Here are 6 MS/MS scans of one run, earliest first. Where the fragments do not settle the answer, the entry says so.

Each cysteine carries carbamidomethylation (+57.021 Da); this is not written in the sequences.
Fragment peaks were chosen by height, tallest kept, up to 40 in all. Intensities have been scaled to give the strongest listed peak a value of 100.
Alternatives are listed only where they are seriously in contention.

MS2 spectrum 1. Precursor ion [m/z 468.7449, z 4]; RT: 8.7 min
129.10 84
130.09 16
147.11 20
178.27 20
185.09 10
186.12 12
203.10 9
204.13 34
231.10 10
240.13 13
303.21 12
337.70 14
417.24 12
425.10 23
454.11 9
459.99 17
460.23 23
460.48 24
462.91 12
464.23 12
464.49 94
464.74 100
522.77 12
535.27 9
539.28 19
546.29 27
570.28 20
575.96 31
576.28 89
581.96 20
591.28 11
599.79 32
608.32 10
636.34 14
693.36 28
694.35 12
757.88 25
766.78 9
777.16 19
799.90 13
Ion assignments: 147.11 [y1+ +K], 204.13 [y2+ +G], 303.21 [y3+ +V], 417.24 [y4+ +N], 546.29 [y5+ +E], 337.70 [y6++ +K], 522.77 [y10++], 636.34 [y12++ +AR], 693.36 [y13++ +N], 757.88 [y14++ +E], 539.28 [y15+++ +T], 581.96 [y16+++ +Q], 535.27 [b10++], 599.79 [b11++ +E], 575.96 [b16+++], 129.10 [y1-H2O+], 130.09 [y1-NH3+], 186.12 [y2-H2O+], 799.90 [y15-NH3++], 240.13 [b2-NH3+], 591.28 [b11-NH3++], 464.49 [precursor-NH3++++], 185.09 [internal PS], 203.10 [internal TE-CO], 231.10 [internal TE], 464.74 [precursor-NH3++++ isotope]
Likeliest peptide: KQTENARPSGEKENVGK
Confidence in the match: 0.99
Runners-up: none
Calculated mass: 1870.9497 Da
Error: +0.4 ppm
Observed mass: 1870.950 Da

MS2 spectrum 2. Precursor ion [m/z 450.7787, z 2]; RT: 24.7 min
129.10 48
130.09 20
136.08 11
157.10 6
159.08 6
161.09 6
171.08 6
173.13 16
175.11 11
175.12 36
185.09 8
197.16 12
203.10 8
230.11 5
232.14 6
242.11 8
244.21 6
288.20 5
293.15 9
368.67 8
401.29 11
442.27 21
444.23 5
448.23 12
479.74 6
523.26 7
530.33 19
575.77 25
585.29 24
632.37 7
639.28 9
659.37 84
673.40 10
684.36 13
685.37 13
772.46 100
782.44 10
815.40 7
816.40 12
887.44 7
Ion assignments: 175.12 [y1+ +R], 288.20 [y2+ +I], 401.29 [y3+ +L], 530.33 [y4+ +E], 659.37 [y5+ +E], 772.46 [y6+ +L], 442.27 [precursor-NH3++]
Likeliest peptide: KLEELIR
Confidence in the match: 0.99
Runners-up: none
Calculated mass: 899.5440 Da
Error: -1.3 ppm
Observed mass: 899.543 Da
Likely also present: TTTSAAMVHCLR (3+, m/z 449.89): 203.10 [b2+], 448.23 [y3+], 585.29 [y4+], 684.36 [y5+], 815.40 [y6+]

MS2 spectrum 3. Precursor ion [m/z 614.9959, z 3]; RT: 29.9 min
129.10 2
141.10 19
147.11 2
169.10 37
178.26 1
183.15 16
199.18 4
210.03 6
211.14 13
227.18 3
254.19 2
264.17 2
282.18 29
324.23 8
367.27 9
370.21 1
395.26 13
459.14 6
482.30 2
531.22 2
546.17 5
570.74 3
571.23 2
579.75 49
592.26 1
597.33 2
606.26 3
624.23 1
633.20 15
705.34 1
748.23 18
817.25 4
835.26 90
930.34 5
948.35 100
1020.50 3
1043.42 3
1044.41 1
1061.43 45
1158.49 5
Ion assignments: 147.11 [y1+ +K], 129.10 [y1-H2O+]
Likeliest peptide: LTDIHGNALQYNKEVK
Confidence in the match: 0.60
Runners-up: something else [0.40]
Observed mass: 1841.966 Da

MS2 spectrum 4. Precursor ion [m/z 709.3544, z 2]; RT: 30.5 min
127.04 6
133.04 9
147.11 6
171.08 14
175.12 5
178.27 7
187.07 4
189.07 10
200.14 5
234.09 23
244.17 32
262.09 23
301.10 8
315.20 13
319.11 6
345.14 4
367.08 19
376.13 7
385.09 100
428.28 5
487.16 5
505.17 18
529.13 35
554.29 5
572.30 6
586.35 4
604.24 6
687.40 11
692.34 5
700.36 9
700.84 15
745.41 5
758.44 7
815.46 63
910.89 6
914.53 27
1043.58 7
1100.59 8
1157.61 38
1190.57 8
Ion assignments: 175.12 [y1+ +R], 745.41 [y6+], 1190.57 [y10+], 200.14 [a2+], 700.36 [precursor-H2O++], 700.84 [precursor-NH3++]
Likeliest peptide: QVADQMWQAGKR
Confidence in the match: 0.90
Runners-up: none
Calculated mass: 1416.6932 Da
Error: +0.7 ppm
Observed mass: 1416.694 Da
Likely also present: CTGGEVGATSALAPK (2+, m/z 709.85): 147.11 [y1+], 244.17 [y2+], 262.09 [b2+], 315.20 [y3+], 319.11 [b3+], 376.13 [b4+], 428.28 [y4+], 505.17 [b5+], 586.35 [y6+], 604.24 [b6+], 687.40 [y7+], 758.44 [y8+], 815.46 [y9+], 914.53 [y10+], 1100.59 [y12+], 1157.61 [y13+]

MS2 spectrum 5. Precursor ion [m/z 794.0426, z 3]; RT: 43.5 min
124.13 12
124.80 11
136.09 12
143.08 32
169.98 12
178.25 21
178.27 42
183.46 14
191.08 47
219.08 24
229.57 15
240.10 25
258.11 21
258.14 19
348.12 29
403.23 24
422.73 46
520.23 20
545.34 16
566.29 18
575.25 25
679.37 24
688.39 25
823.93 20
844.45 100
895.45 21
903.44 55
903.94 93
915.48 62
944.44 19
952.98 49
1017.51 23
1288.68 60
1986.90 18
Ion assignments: 545.34 [y4+], 844.45 [y7+ +PSD], 422.73 [y7++], 915.48 [y8+ +A], 1288.68 [y11+ +PYI], 903.44 [y16++], 952.98 [y17++ +V], 219.08 [b2+ +SM], 348.12 [b3+ +E], 575.25 [b5+ +QV], 191.08 [a2+], 240.10 [internal EQ-H2O], 258.11 [internal EQ], 903.94 [y16++ isotope]
Likeliest peptide: SMEQVCGGDKPYIAPSDLERK
Confidence in the match: 0.90
Runners-up: none
Calculated mass: 2379.1199 Da
Error: -5.8 ppm
Observed mass: 2379.106 Da

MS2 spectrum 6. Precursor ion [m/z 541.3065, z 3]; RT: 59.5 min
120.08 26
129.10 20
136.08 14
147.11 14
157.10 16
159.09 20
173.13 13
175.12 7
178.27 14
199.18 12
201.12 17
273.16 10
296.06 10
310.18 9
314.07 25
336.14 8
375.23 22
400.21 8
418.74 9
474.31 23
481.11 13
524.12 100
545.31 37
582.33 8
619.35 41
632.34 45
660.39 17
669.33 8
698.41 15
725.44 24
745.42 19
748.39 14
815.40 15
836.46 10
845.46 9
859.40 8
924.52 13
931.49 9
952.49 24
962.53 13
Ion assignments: 175.12 [y1+ +R], 474.31 [y4+ +VIS], 660.39 [y5+ +W], 845.46 [y8+ +GGA], 375.23 [b3+ +KVF], 962.53 [b10+], 120.08 [imm(F)], 159.09 [imm(W)]
Likeliest peptide: KVFLSTTGGAWVISR
Confidence in the match: 0.90
Runners-up: none
Calculated mass: 1620.8988 Da
Error: -0.7 ppm
Observed mass: 1620.898 Da

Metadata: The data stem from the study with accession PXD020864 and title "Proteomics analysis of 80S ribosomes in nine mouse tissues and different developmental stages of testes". In terms of species, the sample is from Mus musculus. The study profiles the protein composition of 80S monosomes purified from nine adult mouse tissues to look for tissue-specific ribosome heterogeneity. It also profiles testes at 1, 2, 3 and 4 weeks after birth to follow ribosome composition during testis development. Recorded for this sample: material: liver; time: adult; extract: 80S ribosome (monosome) proteins. For digestion, trypsin was used. The spectra come from Orbitrap Fusion Lumos, and fragmentation was by HCD.